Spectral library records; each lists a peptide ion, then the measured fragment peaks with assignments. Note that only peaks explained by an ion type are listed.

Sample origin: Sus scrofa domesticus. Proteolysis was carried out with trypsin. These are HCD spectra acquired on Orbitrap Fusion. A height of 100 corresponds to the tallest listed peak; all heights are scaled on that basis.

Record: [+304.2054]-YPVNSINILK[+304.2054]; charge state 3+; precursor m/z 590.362
[136.076,4.7] = imm Y
[169.134,5.6] = internal PV-CO
[184.072,6.8] = internal NS-H2O
[197.129,4.4] = internal PV
[200.140,11.2] = internal IN-CO
[202.083,6.9] = internal NS
[228.135,7.1] = internal IN
[311.170,9.8] = internal PVN
[440.277,13.0] = a1
[451.314,51.5] = y1
[468.271,100.0] = b1
[564.398,38.7] = y2
[664.394,21.1] = b3
[677.483,6.1] = y3
[778.436,9.2] = b4
[791.525,11.5] = y4
[847.459,12.2] = b5-H2O
[865.469,11.6] = b5
[1092.594,5.4] = b7
ID confidence: 0.99

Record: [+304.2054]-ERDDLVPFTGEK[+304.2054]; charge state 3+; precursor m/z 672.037
[217.134,26.8] = internal PF-CO
[245.129,13.8] = internal PF
[353.194,6.4] = b3²⁺
[410.707,100.0] = b4²⁺
[434.250,6.2] = b1
[451.314,29.0] = y1
[467.250,34.1] = b5²⁺
[482.773,4.8] = y6-H2O²⁺
[516.784,27.8] = b6²⁺
[565.311,10.9] = b7²⁺
[580.357,5.6] = y2
[637.379,22.6] = y3
[738.427,24.9] = y4
[803.381,7.5] = b4-NH3
[820.406,32.6] = b4
[885.496,11.1] = y5
[916.468,4.8] = b5-NH3
[933.492,30.8] = b5
[982.548,13.7] = y6
[1004.565,28.0] = a6
[1032.559,32.8] = b6
ID confidence: 0.99

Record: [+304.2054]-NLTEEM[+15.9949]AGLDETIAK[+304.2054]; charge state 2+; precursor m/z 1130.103
[305.207,42.9] = intact tag
[419.250,95.2] = b1
[451.313,100.0] = y1
[504.337,28.2] = a2
[522.352,65.0] = y2
[532.335,47.4] = b2
[615.370,14.4] = b3-H2O
[633.379,15.7] = b3
[635.433,15.7] = y3
[736.477,16.5] = y4
[762.432,36.8] = b4
[865.523,16.6] = y5
[891.464,46.5] = b5
[1038.503,17.8] = b6
[1098.097,51.0] = p-CH4SO²⁺
ID confidence: 0.99

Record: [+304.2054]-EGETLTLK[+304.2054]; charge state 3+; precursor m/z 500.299
[187.072,4.5] = internal GE
[187.144,32.3] = internal TL-CO
[197.129,6.2] = internal TL-H2O
[215.140,7.6] = internal TL
[434.250,45.5] = b1
[451.314,100.0] = y1
[491.272,23.3] = b2
[564.398,32.2] = y2
[592.320,13.5] = a3
[620.315,60.2] = b3
[665.446,20.4] = y3
[693.366,10.5] = a4
[703.352,39.6] = b4-H2O
[721.363,45.8] = b4
[806.451,5.0] = a5
[816.435,4.4] = b5-H2O
[834.446,10.4] = b5
[917.484,14.3] = b6-H2O
ID confidence: 0.99